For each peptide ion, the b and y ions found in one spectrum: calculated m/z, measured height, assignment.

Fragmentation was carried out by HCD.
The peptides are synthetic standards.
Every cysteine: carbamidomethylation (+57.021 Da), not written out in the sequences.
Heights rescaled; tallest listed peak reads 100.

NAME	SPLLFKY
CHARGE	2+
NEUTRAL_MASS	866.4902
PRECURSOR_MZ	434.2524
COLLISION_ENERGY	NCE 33
182.081: 54 (y1)
185.092: 66 (b2)
298.176: 47 (b3)
310.176: 100 (y2)
390.736: 63 (y6++)
411.260: 18 (b4)
457.245: 57 (y3)
570.329: 51 (y4)
683.413: 42 (y5)
780.465: 5 (y6)

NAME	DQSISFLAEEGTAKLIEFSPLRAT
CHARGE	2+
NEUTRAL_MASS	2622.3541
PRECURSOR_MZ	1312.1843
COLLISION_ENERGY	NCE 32
244.093: 99 (b2)
331.125: 100 (b3)
347.204: 17 (y3)
444.209: 25 (b4)
460.288: 3 (y4)
531.241: 34 (b5)
557.341: 72 (y5)
644.373: 67 (y6)
678.309: 29 (b6)
752.430: 3 (y14++)
791.441: 75 (y7)
816.951: 7 (y15++)
862.430: 16 (b8)
881.473: 8 (y16++)
916.991: 21 (y17++)
920.484: 75 (y8)
973.533: 22 (y18++)
991.473: 8 (b9)
1033.568: 42 (y9)
1047.068: 21 (y19++)
1090.583: 43 (y20++)
1120.516: 5 (b10)
1146.652: 42 (y10)
1147.126: 12 (y21++)
1190.642: 21 (y22++)
1217.137: 5 (b22++)
1252.655: 7 (b23++)
1254.671: 20 (y23++)
1274.747: 16 (y11)
1345.784: 5 (y12)

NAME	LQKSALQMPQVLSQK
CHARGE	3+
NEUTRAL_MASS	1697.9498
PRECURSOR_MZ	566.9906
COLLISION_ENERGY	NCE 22
147.113: 2 (y1)
242.150: 9 (b2)
321.203: 2 (b6++)
362.203: 8 (y3)
370.245: 1 (b3)
385.232: 32 (b7++)
400.237: 100 (y7++)
450.752: 29 (b8++)
465.758: 15 (y8++)
475.287: 8 (y4)
499.279: 2 (b9++)
528.314: 5 (b5)
529.787: 3 (y9++)
563.308: 4 (b10++)
574.356: 8 (y5)
612.842: 4 (b11++)
641.398: 5 (b6)
669.384: 2 (b12++)
702.414: 5 (y6)
729.411: 14 (y13++)
769.457: 21 (b7)
793.440: 5 (y14++)
799.467: 88 (y7)
900.497: 19 (b8)
930.508: 11 (y8)